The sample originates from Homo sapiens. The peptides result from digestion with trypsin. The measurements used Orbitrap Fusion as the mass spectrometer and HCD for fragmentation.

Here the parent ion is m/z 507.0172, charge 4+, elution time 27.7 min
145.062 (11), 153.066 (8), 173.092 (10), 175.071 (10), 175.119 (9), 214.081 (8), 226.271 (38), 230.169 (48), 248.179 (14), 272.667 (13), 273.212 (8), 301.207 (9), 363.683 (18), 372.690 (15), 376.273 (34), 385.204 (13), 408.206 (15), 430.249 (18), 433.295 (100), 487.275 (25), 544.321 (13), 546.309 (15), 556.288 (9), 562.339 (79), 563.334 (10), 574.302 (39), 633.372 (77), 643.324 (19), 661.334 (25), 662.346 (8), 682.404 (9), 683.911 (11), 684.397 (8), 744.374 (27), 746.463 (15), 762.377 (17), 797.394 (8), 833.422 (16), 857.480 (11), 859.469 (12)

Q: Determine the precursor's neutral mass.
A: Neutral mass = 4 × (m/z − 1.00728) = 2024.040 Da.

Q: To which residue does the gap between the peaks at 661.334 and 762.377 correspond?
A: The gap comes to 101.043. The residue that fits is threonine (T), residue mass 101.048.

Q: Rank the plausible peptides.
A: (tmt)-AEGSSTASSGSQLAEGK(tmt) (very high, 99%)

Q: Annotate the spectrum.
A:
376.273 → y1
433.295 → y2
562.339 → y3
633.372 → y4
746.463 → y5
301.207 → b1
430.249 → b2
487.275 → b3
574.302 → b4
661.334 → b5
762.377 → b6
833.422 → b7
544.321 → y3-H2O
272.667 → y3-H2O^2
857.480 → y6-NH3
556.288 → b4-H2O
643.324 → b5-H2O
744.374 → b6-H2O
273.212 → a1
546.309 → a4
145.062 → internal GS
173.092 → internal TA
175.071 → internal SS
230.169 → whole tag

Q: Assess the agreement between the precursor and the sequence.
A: Theoretical m/z = 507.0180, thus error = -1.5 ppm.